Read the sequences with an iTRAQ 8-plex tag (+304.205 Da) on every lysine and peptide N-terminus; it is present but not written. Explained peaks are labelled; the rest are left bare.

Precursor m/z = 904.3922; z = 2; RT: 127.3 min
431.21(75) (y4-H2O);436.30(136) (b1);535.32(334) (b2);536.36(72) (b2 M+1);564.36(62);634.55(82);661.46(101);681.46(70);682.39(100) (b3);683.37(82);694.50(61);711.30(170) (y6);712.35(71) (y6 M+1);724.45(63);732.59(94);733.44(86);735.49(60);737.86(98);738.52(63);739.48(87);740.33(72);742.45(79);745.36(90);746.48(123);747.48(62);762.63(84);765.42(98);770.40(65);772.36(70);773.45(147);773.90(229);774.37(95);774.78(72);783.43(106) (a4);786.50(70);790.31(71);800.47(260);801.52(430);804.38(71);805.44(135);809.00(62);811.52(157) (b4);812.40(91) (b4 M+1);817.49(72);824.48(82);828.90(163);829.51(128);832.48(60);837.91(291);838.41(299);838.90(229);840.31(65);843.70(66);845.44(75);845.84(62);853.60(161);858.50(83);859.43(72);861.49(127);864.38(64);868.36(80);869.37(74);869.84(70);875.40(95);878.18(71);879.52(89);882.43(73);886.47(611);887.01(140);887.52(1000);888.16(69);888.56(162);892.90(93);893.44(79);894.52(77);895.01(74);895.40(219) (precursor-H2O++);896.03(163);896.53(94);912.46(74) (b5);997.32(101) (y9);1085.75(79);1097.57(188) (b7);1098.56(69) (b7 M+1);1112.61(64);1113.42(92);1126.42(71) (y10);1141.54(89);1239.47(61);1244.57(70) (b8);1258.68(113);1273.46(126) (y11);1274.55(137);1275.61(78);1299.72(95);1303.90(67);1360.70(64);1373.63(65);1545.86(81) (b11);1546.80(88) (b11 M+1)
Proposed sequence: MVFETGQFDDAED
ID confidence: 99%
Other possibilities: none
Modified residues: only the fixed ones; Molecular formula: C71[13C]7H114N17[15N]O29S; Precursor mass error: -12.5 ppm; Intensity explained: 20%; Protein match: Coordinator of PRMT5 and differentiation stimulator (Coprs, A0ABK0L8L8); Protein positions: 246-258; Species: Rattus norvegicus

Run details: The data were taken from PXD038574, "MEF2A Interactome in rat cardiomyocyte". Sampled organism(s): Rattus norvegicus. The sample was digested using trypsin. Instrument used: Orbitrap Fusion. Fragmentation used: CID. Fragment tolerance: 0.5 m/z.